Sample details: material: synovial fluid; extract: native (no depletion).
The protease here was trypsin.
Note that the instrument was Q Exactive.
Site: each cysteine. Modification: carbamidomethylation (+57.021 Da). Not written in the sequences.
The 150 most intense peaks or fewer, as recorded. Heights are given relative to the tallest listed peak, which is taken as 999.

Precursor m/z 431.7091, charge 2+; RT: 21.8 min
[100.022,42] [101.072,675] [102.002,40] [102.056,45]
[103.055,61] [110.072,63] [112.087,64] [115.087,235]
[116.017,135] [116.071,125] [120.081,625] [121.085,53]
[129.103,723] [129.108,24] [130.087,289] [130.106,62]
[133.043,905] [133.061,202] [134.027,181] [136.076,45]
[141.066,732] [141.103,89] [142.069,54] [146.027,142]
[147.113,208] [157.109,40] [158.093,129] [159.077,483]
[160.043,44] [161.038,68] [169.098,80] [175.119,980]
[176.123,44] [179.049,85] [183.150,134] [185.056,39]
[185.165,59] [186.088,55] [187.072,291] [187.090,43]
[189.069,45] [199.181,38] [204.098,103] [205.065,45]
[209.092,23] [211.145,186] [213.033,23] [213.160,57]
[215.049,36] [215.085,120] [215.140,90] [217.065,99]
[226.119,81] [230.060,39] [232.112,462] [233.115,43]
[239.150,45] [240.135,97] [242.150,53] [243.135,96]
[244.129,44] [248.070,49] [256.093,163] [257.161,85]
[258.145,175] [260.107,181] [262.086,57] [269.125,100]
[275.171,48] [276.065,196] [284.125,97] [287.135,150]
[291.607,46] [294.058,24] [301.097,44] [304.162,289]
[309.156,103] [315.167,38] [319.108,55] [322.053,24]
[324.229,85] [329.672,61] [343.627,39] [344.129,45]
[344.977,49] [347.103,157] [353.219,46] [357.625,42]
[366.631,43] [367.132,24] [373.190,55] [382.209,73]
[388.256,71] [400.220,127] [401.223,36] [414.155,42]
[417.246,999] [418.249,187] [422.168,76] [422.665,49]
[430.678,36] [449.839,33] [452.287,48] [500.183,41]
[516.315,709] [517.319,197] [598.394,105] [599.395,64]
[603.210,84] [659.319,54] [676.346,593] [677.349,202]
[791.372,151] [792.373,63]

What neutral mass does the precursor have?
It comes to 861.404 Da, via (m/z − 1.00728) × 2.

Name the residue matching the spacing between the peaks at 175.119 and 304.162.
The observed gap, 129.043, agrees with the residue mass of glutamate (E), 129.043.

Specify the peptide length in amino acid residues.
Residues: 7.

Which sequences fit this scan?
ADCVLER
Est. probability: 99%
Alternative assignments: none found

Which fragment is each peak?
immonium E 102.056, immonium R-NH3 112.087, immonium C(cam) 133.043, y1-H2O 157.109, y1-NH3 158.093, a2 159.077, y1 175.119, y1 isotope 176.123, b2 187.072, y2-NH3 287.135, y2 304.162, a3 319.108, y5-H2O++ 329.672, b3 347.103, internal CVL 373.190, y3-NH3 400.220, y3-NH3 isotope 401.223, y3 417.246, y3 isotope 418.249, y4 516.315, y4 isotope 517.319, y5-NH3 659.319, y5 676.346, y5 isotope 677.349, y6 791.372, y6 isotope 792.373

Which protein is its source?
Cartilage oligomeric matrix protein (COMP, F6U3D3), residues 245 to 251.

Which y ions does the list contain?
y1, y2, y3, y4, y5 and y6.